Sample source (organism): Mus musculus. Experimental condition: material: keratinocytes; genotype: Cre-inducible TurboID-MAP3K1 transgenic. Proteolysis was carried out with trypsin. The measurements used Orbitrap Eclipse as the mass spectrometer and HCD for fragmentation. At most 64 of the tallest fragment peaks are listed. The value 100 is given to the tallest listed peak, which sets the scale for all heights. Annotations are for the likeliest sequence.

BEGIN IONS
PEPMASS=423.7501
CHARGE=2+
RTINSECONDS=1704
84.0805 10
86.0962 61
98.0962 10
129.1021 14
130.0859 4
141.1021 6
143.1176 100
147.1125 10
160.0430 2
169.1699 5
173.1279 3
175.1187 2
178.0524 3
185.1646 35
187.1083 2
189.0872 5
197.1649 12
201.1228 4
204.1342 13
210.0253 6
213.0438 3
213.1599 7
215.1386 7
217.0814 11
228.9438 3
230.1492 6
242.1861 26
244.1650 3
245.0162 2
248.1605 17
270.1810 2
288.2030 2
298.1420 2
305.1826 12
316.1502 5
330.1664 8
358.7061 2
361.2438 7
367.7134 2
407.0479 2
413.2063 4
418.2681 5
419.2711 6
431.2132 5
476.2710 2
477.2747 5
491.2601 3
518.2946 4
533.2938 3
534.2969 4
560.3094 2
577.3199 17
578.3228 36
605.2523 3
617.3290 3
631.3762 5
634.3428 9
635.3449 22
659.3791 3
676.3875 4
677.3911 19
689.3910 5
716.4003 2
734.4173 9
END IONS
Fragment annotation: y1 147.1125 | y2 248.1605 | y3 361.2438 | y4 476.2710 | y5 577.3199 | y6 676.3875 | b2 270.1810 | y1-H2O 129.1021 | y1-NH3 130.0859 | y2-H2O 230.1492 | a1 143.1176 | a2 242.1861 | int. VT-CO 173.1279 | int. TD-CO 189.0872 | int. VT 201.1228 | int. LT 215.1386 | int. TD 217.0814 | int. VTD-H2O 298.1420 | int. VTD 316.1502 | int. TDL 330.1664 | int. TDLT 431.2132 | imm K-NH3 84.0805 | imm L/I 86.0962
Suggested sequence: [+57.0215]-LVTDLTK
Match probability: 0.75
Observed mass: 845.486 Da